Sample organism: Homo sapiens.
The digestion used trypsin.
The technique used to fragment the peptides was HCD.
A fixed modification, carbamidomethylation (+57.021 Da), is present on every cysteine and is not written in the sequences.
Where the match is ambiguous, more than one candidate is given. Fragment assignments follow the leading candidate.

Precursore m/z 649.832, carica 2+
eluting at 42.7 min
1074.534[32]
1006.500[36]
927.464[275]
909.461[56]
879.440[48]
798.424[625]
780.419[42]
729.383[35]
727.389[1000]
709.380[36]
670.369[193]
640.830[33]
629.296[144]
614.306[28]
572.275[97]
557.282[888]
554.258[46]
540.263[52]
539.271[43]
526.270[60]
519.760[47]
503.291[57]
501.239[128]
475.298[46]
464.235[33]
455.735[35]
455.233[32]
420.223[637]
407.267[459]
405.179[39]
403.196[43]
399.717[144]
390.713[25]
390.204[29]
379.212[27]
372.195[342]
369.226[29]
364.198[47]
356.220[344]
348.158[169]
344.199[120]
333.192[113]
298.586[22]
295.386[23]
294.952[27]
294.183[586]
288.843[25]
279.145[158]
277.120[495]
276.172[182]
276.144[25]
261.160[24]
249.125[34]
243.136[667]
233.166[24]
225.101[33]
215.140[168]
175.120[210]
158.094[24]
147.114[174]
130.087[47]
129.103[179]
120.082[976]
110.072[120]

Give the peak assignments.
110.072 immonium H | 120.082 immonium F | 158.094 y1-NH3 | 175.120 y1 | 225.101 internal HS | 233.166 internal LF-CO | 249.125 internal FE-CO | 261.160 internal LF | 277.120 internal FE | 333.192 y3 | 344.199 a3 | 348.158 internal FEA | 364.198 y7^2 | 372.195 b3 | 379.212 internal AGLH | 390.204 internal LFE | 390.713 y8-H2O^2 | 399.717 y8^2 | 403.196 y4-NH3 | 405.179 internal FEAG | 420.223 y4 | 455.233 y9-H2O^2 | 455.735 y9-H2O^2 13C | 464.235 y9^2 | 501.239 b4 | 539.271 y5-H2O | 554.258 b5-H2O | 557.282 y5 | 572.275 b5 | 629.296 b6 | 640.830 p-H2O^2 | 670.369 y6 | 709.380 y7-H2O | 727.389 y7 | 780.419 y8-H2O | 798.424 y8 | 879.440 b8 | 909.461 y9-H2O | 927.464 y9 | 1074.534 y10

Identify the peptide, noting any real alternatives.
[-17.0265]-QLFEAGLHSSAR, confident

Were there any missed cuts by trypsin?
No.

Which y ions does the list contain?
y1, y3, y4, y5, y6, y7, y8, y9 and y10.

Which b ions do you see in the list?
b3, b4, b5, b6 and b8.